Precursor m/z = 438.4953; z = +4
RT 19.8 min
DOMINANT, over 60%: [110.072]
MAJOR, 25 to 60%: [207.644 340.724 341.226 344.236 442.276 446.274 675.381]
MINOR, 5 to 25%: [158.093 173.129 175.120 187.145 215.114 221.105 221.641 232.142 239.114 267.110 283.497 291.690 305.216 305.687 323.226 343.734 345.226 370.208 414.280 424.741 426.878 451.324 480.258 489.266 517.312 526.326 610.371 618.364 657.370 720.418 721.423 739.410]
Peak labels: 110.072: imm H | 158.093: y1-NH3 | 175.120: y1 | 215.114: y2-NH3 | 221.105: internal HT-H2O | 221.641: b1^2 | 232.142: y2 | 239.114: internal HT | 267.110: internal EH | 305.216: cleaved tag | 305.687: b3^2 | 345.226: y3 | 370.208: b4^2 | 414.280: a1 | 442.276: b1 | 446.274: y4 | 480.258: b6-H2O^2 | 489.266: b6^2 | 517.312: y5 | 610.371: b3 | 618.364: y6 | 657.370: y7-H2O | 675.381: y7 | 739.410: b4
Shortlist:
1. [TMTpro]-HPAEHTVGTATLGR: 0.99
Mods: a TMTpro tag on the N-terminus
Chemical formula: C69[13C]7H124N22[15N]2O23
Monoisotopic mass: 1749.9447 Da
Error: +4.2 ppm
Cleavages seen: 11 of 13
Observed mass: 1749.952 Da

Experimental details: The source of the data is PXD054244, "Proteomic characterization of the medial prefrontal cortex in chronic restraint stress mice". The sample was prepared from Mus musculus. Sample conditions: material: medial prefrontal cortex. The enzyme used for digestion was trypsin. Spectrometer: Orbitrap Fusion Lumos.